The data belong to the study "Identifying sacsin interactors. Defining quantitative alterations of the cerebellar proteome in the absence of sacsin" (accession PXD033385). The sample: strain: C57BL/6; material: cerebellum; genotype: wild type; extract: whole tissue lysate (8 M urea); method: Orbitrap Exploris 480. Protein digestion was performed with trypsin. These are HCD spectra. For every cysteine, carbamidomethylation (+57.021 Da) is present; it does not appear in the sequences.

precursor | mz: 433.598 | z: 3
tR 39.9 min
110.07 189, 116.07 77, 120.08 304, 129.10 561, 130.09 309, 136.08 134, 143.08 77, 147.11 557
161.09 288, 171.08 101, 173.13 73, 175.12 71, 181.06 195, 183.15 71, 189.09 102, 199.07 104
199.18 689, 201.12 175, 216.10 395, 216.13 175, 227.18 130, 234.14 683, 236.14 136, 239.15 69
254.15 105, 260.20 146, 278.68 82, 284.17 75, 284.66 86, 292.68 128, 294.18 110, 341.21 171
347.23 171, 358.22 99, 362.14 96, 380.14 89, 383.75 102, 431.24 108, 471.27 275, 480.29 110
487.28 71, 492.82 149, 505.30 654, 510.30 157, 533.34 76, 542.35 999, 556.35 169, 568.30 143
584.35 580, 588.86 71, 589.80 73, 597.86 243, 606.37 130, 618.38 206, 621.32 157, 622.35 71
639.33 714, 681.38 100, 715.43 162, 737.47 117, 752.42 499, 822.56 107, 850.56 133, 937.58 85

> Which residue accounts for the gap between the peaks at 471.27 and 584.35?
The distance between the peaks is 113.08, which fits the residue mass of leucine or isoleucine (L/I), 113.08.

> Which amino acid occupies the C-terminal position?
Lysine, K.

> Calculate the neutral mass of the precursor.
1297.772 Da, i.e. (m/z − 1.00728) × 3.

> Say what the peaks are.
147.11 y1 +K | 234.14 y2 +S | 347.23 y3 +L | 505.30 y5 +GT | 618.38 y6 +L | 715.43 y7 +P | 358.22 y7^2+ | 492.82 y9^2+ +RL | 542.35 y10^2+ +V | 606.37 y11^2+ +Q | 216.10 b2 +SQ | 471.27 b4 +VR | 236.14 b4^2+ | 584.35 b5 +L | 292.68 b5^2+ | 341.21 b6^2+ +P | 129.10 y1-H2O | 130.09 y1-NH3 | 216.13 y2-H2O | 487.28 y5-H2O | 533.34 y10-H2O^2+ | 597.86 y11-NH3^2+ | 199.07 b2-NH3 | 284.17 b5-NH3^2+ | 556.35 a5 | 173.13 internal-LS-CO | 201.12 internal-LS

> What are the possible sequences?
SQVRLPLGTLSK
Est. probability: 99%

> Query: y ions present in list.
y1, y2, y3, y5, y6, y7, y9, y10 and y11.

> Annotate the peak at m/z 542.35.
m/z 542.35 is y10^2+: the last 10 residues (VRLPLGTLSK), charge 2+.